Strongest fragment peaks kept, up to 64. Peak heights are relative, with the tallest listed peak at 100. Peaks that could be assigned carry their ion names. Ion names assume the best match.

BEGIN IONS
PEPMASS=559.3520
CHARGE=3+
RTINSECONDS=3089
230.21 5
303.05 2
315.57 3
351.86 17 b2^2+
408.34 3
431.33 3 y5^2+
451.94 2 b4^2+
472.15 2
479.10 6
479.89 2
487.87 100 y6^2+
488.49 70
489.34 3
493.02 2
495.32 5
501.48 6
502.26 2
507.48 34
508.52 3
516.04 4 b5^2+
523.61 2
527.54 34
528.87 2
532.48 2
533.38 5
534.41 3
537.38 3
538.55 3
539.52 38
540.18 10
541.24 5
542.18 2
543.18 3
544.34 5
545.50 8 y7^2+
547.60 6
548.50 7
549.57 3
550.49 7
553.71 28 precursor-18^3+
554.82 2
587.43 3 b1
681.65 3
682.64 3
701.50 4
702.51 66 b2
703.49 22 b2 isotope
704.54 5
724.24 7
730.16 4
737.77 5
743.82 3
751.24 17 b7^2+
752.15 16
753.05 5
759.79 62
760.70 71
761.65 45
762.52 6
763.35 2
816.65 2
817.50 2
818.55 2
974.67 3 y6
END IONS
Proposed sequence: (tmt)-K(tmt)DISQNK(tmt)R (99%)
Modifications: a TMT 6/10/11-plex tag on the N-terminus, a TMT 6/10/11-plex tag on K1 and a TMT 6/10/11-plex tag on K7 | Precursor error: -0.5 ppm | Intensity explained: 34% | Bonds covered: 6 of 7 | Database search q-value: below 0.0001

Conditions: Species: Homo sapiens. Protease: trypsin. How were the spectra acquired? On Orbitrap Fusion, using CID. Expect fragment mass errors of up to 0.5 m/z.